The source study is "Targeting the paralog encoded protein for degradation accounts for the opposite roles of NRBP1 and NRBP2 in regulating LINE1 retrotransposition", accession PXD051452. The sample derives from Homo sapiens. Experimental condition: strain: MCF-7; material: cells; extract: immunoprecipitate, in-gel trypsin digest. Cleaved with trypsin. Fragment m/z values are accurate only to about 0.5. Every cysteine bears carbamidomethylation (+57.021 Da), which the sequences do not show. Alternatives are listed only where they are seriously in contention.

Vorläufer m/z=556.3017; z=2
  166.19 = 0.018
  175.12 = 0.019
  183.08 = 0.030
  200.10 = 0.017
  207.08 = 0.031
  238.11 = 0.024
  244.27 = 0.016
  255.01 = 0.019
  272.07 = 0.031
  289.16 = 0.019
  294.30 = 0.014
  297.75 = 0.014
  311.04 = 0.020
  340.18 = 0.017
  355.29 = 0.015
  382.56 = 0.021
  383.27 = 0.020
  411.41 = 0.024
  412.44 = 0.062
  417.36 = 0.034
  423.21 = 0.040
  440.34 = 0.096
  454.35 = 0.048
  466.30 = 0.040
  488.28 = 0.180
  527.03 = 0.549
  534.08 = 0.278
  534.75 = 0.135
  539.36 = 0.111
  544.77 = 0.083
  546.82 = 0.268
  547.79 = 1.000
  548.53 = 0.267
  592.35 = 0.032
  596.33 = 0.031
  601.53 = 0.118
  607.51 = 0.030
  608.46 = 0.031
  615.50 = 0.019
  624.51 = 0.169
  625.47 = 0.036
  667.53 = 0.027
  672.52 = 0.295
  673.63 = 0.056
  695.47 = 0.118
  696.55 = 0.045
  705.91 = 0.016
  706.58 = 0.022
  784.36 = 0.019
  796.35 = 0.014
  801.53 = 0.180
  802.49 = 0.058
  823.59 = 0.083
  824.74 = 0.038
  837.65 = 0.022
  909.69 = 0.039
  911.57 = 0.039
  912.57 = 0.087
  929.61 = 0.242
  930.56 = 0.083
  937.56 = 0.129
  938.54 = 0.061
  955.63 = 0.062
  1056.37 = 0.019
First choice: [Delta:H(2)C(2)]-RQEAIAQNR (fairly high, 90%)
Monoisotopic mass: 1110.5894 Da
Mass error: -0.5 ppm
Matched intensity: 57%
Bond coverage: 8 of 8
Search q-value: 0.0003
From protein: Pre-mRNA-processing-splicing factor 8 (PRPF8, Q6P2Q9)
Location: 1393-1401
Species: Homo sapiens
Order not fixed by the main ion series: none
Assignments:
  166.19 = 0.018 ?
  175.12 = 0.019 ?
  183.08 = 0.030 ?
  200.10 = 0.017 ?
  207.08 = 0.031 ?
  238.11 = 0.024 ?
  244.27 = 0.016 ?
  255.01 = 0.019 ?
  272.07 = 0.031 ?
  289.16 = 0.019 ?
  294.30 = 0.014 b2-NH3
  297.75 = 0.014 ?
  311.04 = 0.020 ?
  340.18 = 0.017 ?
  355.29 = 0.015 ?
  382.56 = 0.021 ?
  383.27 = 0.020 ?
  411.41 = 0.024 ?
  412.44 = 0.062 ?
  417.36 = 0.034 y3
  423.21 = 0.040 b3-NH3
  440.34 = 0.096 b3
  454.35 = 0.048 ?
  466.30 = 0.040 ?
  488.28 = 0.180 y4
  527.03 = 0.549 ?
  534.08 = 0.278 ?
  534.75 = 0.135 ?
  539.36 = 0.111 ?
  544.77 = 0.083 ?
  546.82 = 0.268 ?
  547.79 = 1.000 p-H2O²⁺
  548.53 = 0.267 ?
  592.35 = 0.032 ?
  596.33 = 0.031 ?
  601.53 = 0.118 y5
  607.51 = 0.030 b5-NH3
  608.46 = 0.031 ?
  615.50 = 0.019 ?
  624.51 = 0.169 b5
  625.47 = 0.036 b5 M+1
  667.53 = 0.027 a6
  672.52 = 0.295 y6
  673.63 = 0.056 y6 M+1
  695.47 = 0.118 b6
  696.55 = 0.045 b6 M+1
  705.91 = 0.016 ?
  706.58 = 0.022 ?
  784.36 = 0.019 ?
  796.35 = 0.014 ?
  801.53 = 0.180 y7
  802.49 = 0.058 y7 M+1
  823.59 = 0.083 b7
  824.74 = 0.038 b7 M+1
  837.65 = 0.022 ?
  909.69 = 0.039 a8
  911.57 = 0.039 y8-H2O
  912.57 = 0.087 y8-NH3
  929.61 = 0.242 y8
  930.56 = 0.083 y8 M+1
  937.56 = 0.129 b8
  938.54 = 0.061 b8 M+1
  955.63 = 0.062 ?
  1056.37 = 0.019 ?